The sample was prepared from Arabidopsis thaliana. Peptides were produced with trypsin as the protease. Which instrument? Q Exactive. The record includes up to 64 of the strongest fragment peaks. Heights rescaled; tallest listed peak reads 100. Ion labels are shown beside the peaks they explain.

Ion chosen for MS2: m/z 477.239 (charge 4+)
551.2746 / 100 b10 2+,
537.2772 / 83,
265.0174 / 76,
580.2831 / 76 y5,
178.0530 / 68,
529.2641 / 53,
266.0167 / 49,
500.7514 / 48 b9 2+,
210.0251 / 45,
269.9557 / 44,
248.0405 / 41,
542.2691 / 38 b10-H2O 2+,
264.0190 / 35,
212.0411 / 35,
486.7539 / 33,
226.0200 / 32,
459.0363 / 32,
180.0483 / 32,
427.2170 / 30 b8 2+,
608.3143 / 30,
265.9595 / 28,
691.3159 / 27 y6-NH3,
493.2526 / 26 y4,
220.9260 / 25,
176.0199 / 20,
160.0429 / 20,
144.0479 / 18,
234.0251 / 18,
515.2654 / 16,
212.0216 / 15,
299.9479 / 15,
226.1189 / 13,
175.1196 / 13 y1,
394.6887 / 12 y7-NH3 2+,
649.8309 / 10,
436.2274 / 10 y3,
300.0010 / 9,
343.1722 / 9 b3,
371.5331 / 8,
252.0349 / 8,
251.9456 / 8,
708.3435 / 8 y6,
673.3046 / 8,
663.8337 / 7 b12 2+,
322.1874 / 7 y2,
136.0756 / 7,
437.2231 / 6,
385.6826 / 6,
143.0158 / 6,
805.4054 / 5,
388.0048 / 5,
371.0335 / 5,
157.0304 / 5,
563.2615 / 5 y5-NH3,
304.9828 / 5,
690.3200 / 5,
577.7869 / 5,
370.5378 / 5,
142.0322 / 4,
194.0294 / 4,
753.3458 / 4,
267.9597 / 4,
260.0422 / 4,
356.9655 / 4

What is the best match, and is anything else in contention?
GERGERPAFTPQSGNFR
Posterior probability: 0.99